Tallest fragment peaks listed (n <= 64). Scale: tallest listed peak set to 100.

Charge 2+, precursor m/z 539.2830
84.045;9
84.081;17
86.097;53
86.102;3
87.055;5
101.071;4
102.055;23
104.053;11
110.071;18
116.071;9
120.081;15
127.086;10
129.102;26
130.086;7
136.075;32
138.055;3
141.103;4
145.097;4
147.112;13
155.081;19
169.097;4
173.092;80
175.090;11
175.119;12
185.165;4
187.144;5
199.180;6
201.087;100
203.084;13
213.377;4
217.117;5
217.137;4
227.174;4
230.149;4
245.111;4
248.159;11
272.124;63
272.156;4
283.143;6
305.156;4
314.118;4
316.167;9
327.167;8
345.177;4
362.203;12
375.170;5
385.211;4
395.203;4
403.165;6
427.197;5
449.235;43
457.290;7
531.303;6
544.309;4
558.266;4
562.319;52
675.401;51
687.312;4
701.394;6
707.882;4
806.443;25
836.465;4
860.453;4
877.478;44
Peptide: AEAMLLSNTK
Confidence in the match: firm
Backbone bonds with an ion: 8 of 9 | Observed mass: 1076.551 Da | Order taken from the database: A1-E2
Assignments: 201.09 b2 | 173.09 a2 | 272.12 b3 | 86.10 Imm-L/I | 562.32 y5 | 675.40 y6 | 877.48 y8 | 449.24 y4 | 129.10 y1-H2O | 806.44 y7 | 102.06 Imm-E | 84.08 Imm-K-NH3 | 203.08 int AM | 147.11 y1 | 362.20 y3 | 248.16 y2 | 175.09 int AM-CO | 104.05 Imm-M | 84.05 Imm-E-H2O | 316.17 int AML | 130.09 y1-NH3 | 199.18 int LL-CO | 403.17 b4 | 375.17 a4 | 87.06 Imm-N | 227.17 int LL | 544.31 y5-H2O | 345.18 y3-NH3 | 230.15 y2-H2O | 860.45 y8-NH3

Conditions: Sampled organism(s): Maribacter sp. MAR_2009_72. Recorded for this sample: strain: MAR_2009_72 (DSM 29384); material: cells; medium: HaHa_100V with 0.3 g/L casamino acids; treatment: galactose; dose: 2 g/L; time: harvest at OD600 0.25. The digesting enzyme was trypsin. Spectra were acquired by HCD fragmentation; the instrument was Q Exactive HF.